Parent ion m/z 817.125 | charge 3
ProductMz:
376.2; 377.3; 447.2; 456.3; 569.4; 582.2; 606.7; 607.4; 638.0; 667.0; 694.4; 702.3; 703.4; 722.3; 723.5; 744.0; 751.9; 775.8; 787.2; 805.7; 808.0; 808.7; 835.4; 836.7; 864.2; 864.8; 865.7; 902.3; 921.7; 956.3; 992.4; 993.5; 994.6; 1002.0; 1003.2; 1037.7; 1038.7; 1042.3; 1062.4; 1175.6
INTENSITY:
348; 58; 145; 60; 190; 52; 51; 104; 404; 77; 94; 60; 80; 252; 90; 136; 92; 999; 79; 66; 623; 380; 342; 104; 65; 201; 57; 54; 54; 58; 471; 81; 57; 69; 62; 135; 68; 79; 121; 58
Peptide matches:
- (+229.16)-IIIPDMTNFLNILDC(+57.02)AK(+229.16) (confidence 0.99)
Formula: C105[13C]8H187N23[15N]2O30S2 | Theoretical neutral mass: 2448.3526 Da | Cleavages seen: 10 of 16 | Protein: Ribosome biogenesis protein TSR1 (TSR1, Q07381) | Protein positions: 137-153 | Observed mass: 2448.353 Da
Assigned peaks:
376.2  y1
377.3  y1 isotope
447.2  y2
456.3  b2
569.4  b3
607.4  y3
638.0  b9++
694.4  b10++
722.3  y4
723.5  y4 isotope
751.9  b11++
808.0  b12++
835.4  y5
864.8  b13++
1002.0  b15++
1037.7  b16++
1062.4  y7
1175.6  y8

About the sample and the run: The sample was taken from Saccharomyces cerevisiae. Expect fragment mass errors of up to 0.5 m/z.